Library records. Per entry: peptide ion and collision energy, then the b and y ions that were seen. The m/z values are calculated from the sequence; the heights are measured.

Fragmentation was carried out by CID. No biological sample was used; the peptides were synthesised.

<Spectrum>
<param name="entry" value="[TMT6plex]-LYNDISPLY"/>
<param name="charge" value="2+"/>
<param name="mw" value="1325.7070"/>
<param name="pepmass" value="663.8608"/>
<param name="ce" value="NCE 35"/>
<masses>295.165 392.218 479.250 506.318 592.334 620.361 735.387 848.472 935.504 1145.640</masses>
<heights>2 55 24 1 1 3 1 34 100 6</heights>
<ann>"y2" "y3" "y4" "b2" "y5" "b3" "b4" "b5" "b6" "b8"</ann>
</Spectrum>

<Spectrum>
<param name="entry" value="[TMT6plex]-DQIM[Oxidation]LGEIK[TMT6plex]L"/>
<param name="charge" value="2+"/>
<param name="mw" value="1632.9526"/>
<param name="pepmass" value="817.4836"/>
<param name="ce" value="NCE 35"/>
<masses>345.197 473.256 489.360 586.340 602.444 751.936 788.508 901.592</masses>
<heights>67 33 33 67 67 100 100 33</heights>
<ann>"b1" "b2" "y2" "b3" "y3" "b9(2+)" "y5" "y6"</ann>
</Spectrum>

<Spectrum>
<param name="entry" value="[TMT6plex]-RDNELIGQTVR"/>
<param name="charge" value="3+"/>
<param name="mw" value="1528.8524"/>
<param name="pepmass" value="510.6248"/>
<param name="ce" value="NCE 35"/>
<masses>175.119 193.639 251.153 274.187 308.174 337.203 372.696 375.235 386.271 393.745 429.238 458.267 485.780 503.294 514.290 560.315 578.320 615.341 628.843 673.399 678.378 744.384 786.483 857.468 915.526 970.552 1027.573 1029.569</masses>
<heights>20 5 37 4 17 3 71 7 1 1 49 1 50 11 4 100 43 13 47 61 37 5 31 9 6 4 2 15</heights>
<ann>"y1" "b1(2+)" "b2(2+)" "y2" "b3(2+)" "y6(2+)" "b4(2+)" "y3" "b1" "y7(2+)" "b5(2+)" "y8(2+)" "b6(2+)" "y4" "b7(2+)" "y5" "b8(2+)" "b3" "b9(2+)" "y6" "b10(2+)" "b4" "y7" "b5" "y8" "b6" "b7" "y9"</ann>
</Spectrum>

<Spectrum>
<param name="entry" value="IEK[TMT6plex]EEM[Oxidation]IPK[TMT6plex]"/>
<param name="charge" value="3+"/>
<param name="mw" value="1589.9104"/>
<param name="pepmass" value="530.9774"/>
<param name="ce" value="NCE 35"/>
<masses>237.168 243.134 293.710 300.700 365.221 367.228 376.276 429.742 431.749 473.328 496.270 503.260 559.802 586.413 600.392 608.328 674.899 729.434 733.448 858.477 1005.512 1118.596</masses>
<heights>6 1 1 1 2 3 8 5 2 100 7 37 51 8 5 2 5 3 5 4 1 1</heights>
<ann>"y2(2+)" "b2" "y3(2+)" "b3(2+)" "b4(2+)" "y4(2+)" "y1" "b5(2+)" "y5(2+)" "y2" "y6(2+)" "b6(2+)" "b7(2+)" "y3" "b3" "b8(2+)" "y7(2+)" "b4" "y4" "b5" "b6" "b7"</ann>
</Spectrum>

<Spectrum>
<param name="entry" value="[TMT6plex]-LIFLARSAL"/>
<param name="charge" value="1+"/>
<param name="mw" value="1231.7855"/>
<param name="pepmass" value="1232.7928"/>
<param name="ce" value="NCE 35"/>
<masses>343.254 446.272 456.338 517.309 603.407 630.393 716.491 777.462 787.528 890.546 943.629 1030.661 1101.698</masses>
<heights>4 4 48 7 100 8 98 13 92 9 81 24 69</heights>
<ann>"b1" "y4" "b2" "y5" "b3" "y6" "b4" "y7" "b5" "y8" "b6" "b7" "b8"</ann>
</Spectrum>